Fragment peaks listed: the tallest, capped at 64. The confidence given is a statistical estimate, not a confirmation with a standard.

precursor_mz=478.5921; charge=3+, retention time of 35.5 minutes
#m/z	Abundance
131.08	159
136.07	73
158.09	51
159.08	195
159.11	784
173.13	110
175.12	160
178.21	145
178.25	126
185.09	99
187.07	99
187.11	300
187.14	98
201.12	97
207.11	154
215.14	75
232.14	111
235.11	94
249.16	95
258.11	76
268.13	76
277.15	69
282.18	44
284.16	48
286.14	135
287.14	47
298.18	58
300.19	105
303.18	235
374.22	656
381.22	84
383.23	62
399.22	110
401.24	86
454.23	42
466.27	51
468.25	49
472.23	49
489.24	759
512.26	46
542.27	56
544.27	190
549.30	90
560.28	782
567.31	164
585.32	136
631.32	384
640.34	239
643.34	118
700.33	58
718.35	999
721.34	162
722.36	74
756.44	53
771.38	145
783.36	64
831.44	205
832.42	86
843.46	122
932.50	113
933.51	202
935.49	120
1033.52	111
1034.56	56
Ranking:
- SVITTTISAADAAGR: confident, 99%
Modifications: none; Elemental formula: C59H104N18O23; Calculated mass: 1432.7522 Da; Bond coverage: 13 of 14; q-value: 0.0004; Precursor neutral mass: 1432.754 Da; Order taken from the database: S1-V2
Annotation:
ion	m/z
internal-SA-CO	131.08
y1-NH3	158.09
internal-SA	159.08
a2	159.11
internal-IS-CO	173.13
y1	175.12
internal-AD	187.07
b2	187.11
internal-IT-CO	187.14
internal-IS	201.12
internal-IT	215.14
y2	232.14
internal-AAD	258.11
b3-H2O	282.18
b3	300.19
y3	303.18
y4	374.22
b4-H2O	383.23
b4	401.24
y5	489.24
y6-H2O	542.27
y6	560.28
b6-H2O	585.32
y7	631.32
y8-H2O	700.33
y8	718.35
y9	831.44
y10	932.50
y11	1033.52

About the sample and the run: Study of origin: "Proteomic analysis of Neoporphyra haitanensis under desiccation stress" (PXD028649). Derived from Pyropia haitanensis. Sample details: material: thalli; treatment: desiccation to 5% relative water content. For digestion, trypsin was used. The measurements used Orbitrap Fusion Lumos as the mass spectrometer and HCD for fragmentation.